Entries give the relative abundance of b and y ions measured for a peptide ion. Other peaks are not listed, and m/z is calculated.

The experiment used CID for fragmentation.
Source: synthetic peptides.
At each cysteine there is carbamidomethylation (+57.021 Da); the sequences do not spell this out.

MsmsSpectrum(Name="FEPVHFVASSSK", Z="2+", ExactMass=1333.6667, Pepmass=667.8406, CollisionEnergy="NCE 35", mz=[277.118, 408.209, 431.725, 479.246, 481.259, 529.785, 578.314, 594.788, 610.298, 725.383, 757.367, 856.435, 862.442, 927.472, 961.510, 1058.563], ab=[4.0, 2.0, 13.0, 3.0, 2.0, 100.0, 5.0, 1.0, 3.0, 12.0, 2.0, 2.0, 16.0, 2.0, 2.0, 20.0], assignment=["b2", "y4", "y8^2", "y5", "y9^2", "y10^2", "y6", "b11^2", "b5", "y7", "b6", "b7", "y8", "b8", "y9", "y10"])

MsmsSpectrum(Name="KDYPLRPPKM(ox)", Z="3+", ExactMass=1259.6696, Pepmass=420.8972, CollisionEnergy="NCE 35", mz=[166.053, 244.129, 322.681, 379.223, 387.219, 391.201, 407.193, 427.749, 484.272, 488.254, 509.281, 548.319, 566.795, 644.355, 757.439, 854.492, 967.536], ab=[26.3, 5.3, 5.3, 23.7, 13.2, 2.6, 5.3, 55.3, 5.3, 29.0, 68.4, 60.5, 100.0, 5.3, 5.3, 13.2, 7.9], assignment=["y1", "b2", "y5^2", "y6^2", "b6^2", "y3", "b3", "y7^2", "b8^2", "y4", "y8^2", "b9^2", "y9^2", "y5", "y6", "y7", "b8"])

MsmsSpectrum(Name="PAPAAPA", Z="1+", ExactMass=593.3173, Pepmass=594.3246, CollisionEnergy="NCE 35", mz=[169.097, 187.108, 258.145, 266.150, 337.187, 408.224, 426.235, 497.272, 505.277], ab=[3.0, 14.0, 38.0, 7.0, 44.0, 28.0, 100.0, 4.0, 11.0], assignment=["b2", "y2", "y3", "b3", "b4", "b5", "y5", "y6", "b6"])

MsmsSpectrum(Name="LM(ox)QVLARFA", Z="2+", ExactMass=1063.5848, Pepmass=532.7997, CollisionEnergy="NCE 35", mz=[232.634, 237.123, 261.127, 389.185, 393.224, 402.740, 414.742, 464.262, 476.258, 488.254, 577.346, 601.338, 672.375, 676.414, 804.473, 828.476, 951.508], ab=[1.0, 8.0, 19.0, 15.0, 27.0, 2.0, 20.0, 38.0, 26.0, 100.0, 49.0, 15.0, 13.0, 25.0, 89.0, 20.0, 2.0], assignment=["y4^2", "y2", "b2", "b3", "y3", "y7^2", "b7^2", "y4", "y8^2", "b4", "y5", "b5", "b6", "y6", "y7", "b7", "y8"])

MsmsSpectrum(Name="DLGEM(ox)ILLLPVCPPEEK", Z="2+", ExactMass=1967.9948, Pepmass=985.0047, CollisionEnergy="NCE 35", mz=[599.304, 675.302, 759.334, 788.386, 901.470, 955.455, 1014.554, 1068.539, 1181.623, 1210.675, 1294.708, 1370.706, 1407.792], ab=[11.0, 4.0, 8.0, 8.0, 24.0, 100.0, 43.0, 30.0, 13.0, 4.0, 6.0, 5.0, 1.0], assignment=["y5", "b6", "y6", "b7", "b8", "y8", "b9", "y9", "y10", "b11", "y11", "b12", "y12"])

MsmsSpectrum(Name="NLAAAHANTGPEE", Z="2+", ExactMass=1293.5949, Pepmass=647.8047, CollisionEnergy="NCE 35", mz=[228.134, 277.103, 299.171, 325.174, 370.208, 374.156, 431.177, 441.246, 461.230, 509.757, 532.225, 534.241, 574.278, 578.305, 590.783, 717.305, 763.385, 854.364, 864.432, 921.454, 925.401, 996.438, 1018.506, 1067.475, 1147.549], ab=[4.5, 3.0, 7.6, 3.0, 9.1, 63.6, 68.2, 7.6, 1.5, 7.6, 54.5, 12.1, 78.8, 13.6, 4.5, 10.6, 68.2, 15.1, 90.9, 100.0, 22.7, 21.2, 3.0, 6.1, 10.6], assignment=["b2", "y2", "b3", "b7^2", "b4", "y3", "y4", "b5", "b10^2", "b11^2", "y5", "y11^2", "b12^2", "b6", "y12^2", "y7", "b8", "y8", "b9", "b10", "y9", "y10", "b11", "y11", "b12"])

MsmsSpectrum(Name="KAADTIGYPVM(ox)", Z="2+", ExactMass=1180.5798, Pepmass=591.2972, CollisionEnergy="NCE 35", mz=[265.122, 362.174, 386.203, 459.240, 487.251, 508.774, 525.238, 582.259, 600.335, 657.357, 695.343, 796.391, 820.420, 911.418, 917.473, 1016.541], ab=[3.0, 94.0, 3.0, 3.0, 3.0, 2.0, 13.0, 35.0, 15.0, 4.0, 4.0, 2.0, 100.0, 1.0, 2.0, 26.0], assignment=["y2", "y3", "b4", "b9^2", "b5", "b10^2", "y4", "y5", "b6", "b7", "y6", "y7", "b8", "y8", "b9", "b10"])

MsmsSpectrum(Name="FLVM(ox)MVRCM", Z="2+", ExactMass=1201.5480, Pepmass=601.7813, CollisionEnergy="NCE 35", mz=[261.160, 310.089, 360.228, 422.171, 447.240, 466.190, 471.705, 507.264, 527.256, 528.247, 565.258, 638.304, 696.299, 737.372, 843.334, 893.474, 942.403, 1053.504, 1055.487], ab=[33.0, 22.0, 15.0, 4.0, 3.0, 100.0, 70.0, 14.0, 44.0, 18.0, 33.0, 16.0, 36.0, 40.0, 52.0, 44.0, 47.0, 7.0, 2.0], assignment=["b2", "y2", "b3", "y6^2", "b7^2", "y3", "y7^2", "b4", "b8^2", "y8^2", "y4", "b5", "y5", "b6", "y6", "b7", "y7", "b8", "y8"])